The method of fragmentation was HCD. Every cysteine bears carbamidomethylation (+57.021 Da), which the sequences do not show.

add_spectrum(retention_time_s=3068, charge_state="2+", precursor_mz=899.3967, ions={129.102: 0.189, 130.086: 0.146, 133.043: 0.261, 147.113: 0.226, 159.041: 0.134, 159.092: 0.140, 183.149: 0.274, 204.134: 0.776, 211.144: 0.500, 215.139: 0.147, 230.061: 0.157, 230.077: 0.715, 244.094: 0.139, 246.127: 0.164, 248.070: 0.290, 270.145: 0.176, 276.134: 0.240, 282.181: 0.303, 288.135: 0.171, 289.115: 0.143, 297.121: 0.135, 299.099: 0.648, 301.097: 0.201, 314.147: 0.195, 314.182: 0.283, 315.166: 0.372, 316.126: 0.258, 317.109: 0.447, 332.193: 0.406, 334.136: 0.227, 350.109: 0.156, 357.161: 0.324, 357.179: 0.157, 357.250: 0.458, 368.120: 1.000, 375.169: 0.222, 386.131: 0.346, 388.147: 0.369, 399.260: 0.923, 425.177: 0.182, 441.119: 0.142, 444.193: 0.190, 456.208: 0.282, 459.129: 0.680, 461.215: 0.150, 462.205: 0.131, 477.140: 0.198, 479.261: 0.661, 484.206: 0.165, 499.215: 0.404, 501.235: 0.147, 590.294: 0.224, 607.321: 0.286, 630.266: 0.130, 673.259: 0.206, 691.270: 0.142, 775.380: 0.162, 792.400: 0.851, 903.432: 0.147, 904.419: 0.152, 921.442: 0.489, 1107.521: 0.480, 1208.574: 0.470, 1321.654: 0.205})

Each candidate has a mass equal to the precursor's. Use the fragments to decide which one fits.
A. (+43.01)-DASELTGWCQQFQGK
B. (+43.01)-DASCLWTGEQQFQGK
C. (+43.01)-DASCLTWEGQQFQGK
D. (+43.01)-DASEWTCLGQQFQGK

C fits best.

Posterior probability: 0.99
Peak annotations: {"129.102": "y1-H2O", "130.086": "y1-NH3", "133.043": "C(cam) immonium", "147.113": "y1", "159.041": "b1", "159.092": "W immonium", "204.134": "y2", "215.139": "internal LT", "230.061": "internal SC-H2O", "230.077": "b2", "248.070": "internal SC", "276.134": "internal QF", "288.135": "internal TW", "289.115": "a3", "299.099": "b3-H2O", "314.147": "internal GQQ", "314.182": "y3-H2O", "315.166": "y3-NH3", "317.109": "b3", "332.193": "y3", "357.161": "internal CLT-H2O", "375.169": "internal CLT", "459.129": "b4-H2O", "461.215": "internal GQQF", "462.205": "internal SCLT", "477.140": "b4", "479.261": "y4", "590.294": "y5-NH3", "607.321": "y5", "673.259": "b6-H2O", "691.270": "b6", "775.380": "y7-NH3", "792.400": "y7", "903.432": "y8-H2O", "904.419": "y8-NH3", "921.442": "y8", "1107.521": "y9", "1208.574": "y10", "1321.654": "y11"}